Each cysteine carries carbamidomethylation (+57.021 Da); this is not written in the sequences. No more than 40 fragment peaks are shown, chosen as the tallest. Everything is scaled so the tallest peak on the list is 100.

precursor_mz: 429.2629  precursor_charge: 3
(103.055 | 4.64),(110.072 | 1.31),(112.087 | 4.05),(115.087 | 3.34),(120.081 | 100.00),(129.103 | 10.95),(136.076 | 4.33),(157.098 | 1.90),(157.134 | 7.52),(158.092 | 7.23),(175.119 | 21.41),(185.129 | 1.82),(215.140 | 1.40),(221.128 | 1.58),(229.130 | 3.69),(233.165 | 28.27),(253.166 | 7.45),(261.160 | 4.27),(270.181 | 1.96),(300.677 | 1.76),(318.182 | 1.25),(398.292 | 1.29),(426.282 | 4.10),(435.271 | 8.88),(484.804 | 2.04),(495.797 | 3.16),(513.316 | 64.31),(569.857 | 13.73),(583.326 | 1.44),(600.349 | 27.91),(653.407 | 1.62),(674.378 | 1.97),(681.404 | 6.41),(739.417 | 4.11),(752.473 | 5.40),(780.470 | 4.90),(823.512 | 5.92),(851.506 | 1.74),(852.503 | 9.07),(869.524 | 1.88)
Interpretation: FLGVLRPSAVAR (secure, 99%)
Mass error: +0.2 ppm
Bonds covered: 6 of 11
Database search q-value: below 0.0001
Neutral mass: 1284.767 Da
Residues the ladder does not order: L5-R6, P7-A11
Peak identities: 112.087 imm R-17, 120.081 imm F, 129.103 GV-28 internal, 157.098 GV internal, 158.092 y1-17, 175.119 y1, 229.130 y2-17, 233.165 a2, 261.160 b2, 270.181 LGV internal, 300.677 y6(2+), 318.182 b3, 426.282 GVLR internal, 435.271 y8(2+), 484.804 y9(2+), 513.316 y10(2+), 569.857 y11(2+), 583.326 y6-17, 600.349 y6, 739.417 y7-17, 852.503 b8-18, 869.524 y8

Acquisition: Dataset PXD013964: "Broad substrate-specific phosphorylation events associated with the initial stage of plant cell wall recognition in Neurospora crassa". The sample was sourced from Neurospora crassa. Sample conditions: strain: FGSC 2489; genotype: wild type; medium: Vogel's salts, pre-grown on 2% sucrose; treatment: D-xylose; dose: 2 mM; time: 2 minute. Protein digestion was performed with trypsin. Note that the instrument was Q Exactive.